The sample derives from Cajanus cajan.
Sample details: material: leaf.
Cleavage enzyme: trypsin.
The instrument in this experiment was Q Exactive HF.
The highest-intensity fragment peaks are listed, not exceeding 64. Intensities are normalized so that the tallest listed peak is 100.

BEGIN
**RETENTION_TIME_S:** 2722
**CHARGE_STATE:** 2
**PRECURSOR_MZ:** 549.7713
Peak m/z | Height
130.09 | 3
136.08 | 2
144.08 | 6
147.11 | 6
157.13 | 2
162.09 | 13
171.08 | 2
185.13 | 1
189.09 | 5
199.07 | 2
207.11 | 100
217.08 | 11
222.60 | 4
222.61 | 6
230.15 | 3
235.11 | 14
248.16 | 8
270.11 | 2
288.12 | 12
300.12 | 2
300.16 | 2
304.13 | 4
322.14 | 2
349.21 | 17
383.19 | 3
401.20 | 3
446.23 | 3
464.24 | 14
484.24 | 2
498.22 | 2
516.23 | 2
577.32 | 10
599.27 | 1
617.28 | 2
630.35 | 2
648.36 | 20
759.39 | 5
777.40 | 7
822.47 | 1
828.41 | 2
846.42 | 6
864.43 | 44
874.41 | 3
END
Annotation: 130.09: y1-NH3 | 147.11: y1 | 157.13: int AL-CO | 185.13: int AL | 189.09: int SE-CO | 199.07: int SE-H2O | 207.11: a2 | 217.08: int SE | 230.15: y2-H2O | 235.11: b2 | 248.16: y2 | 270.11: int SEA-H2O | 288.12: int SEA | 300.16: int ALD | 304.13: b3-H2O | 322.14: b3 | 349.21: y3 | 401.20: int SEAL | 446.23: y4-H2O | 464.24: y4 | 577.32: y5 | 630.35: y6-H2O | 648.36: y6 | 759.39: y7-H2O | 777.40: y7 | 846.42: y8-H2O | 864.43: y8
Matches:
1) SFSEALDTTK (confidence 0.99)
Modifications: none; Molecular formula: C47H75N11O19; Calculated mass: 1097.5241 Da; Precursor error: +3.6 ppm; Share of listed intensity explained: 85%; From protein: Phosphoglycerate kinase (KK1_046179, A0A151QRT5); Observed mass: 1097.528 Da; Residues whose order the peaks leave open: S1-F2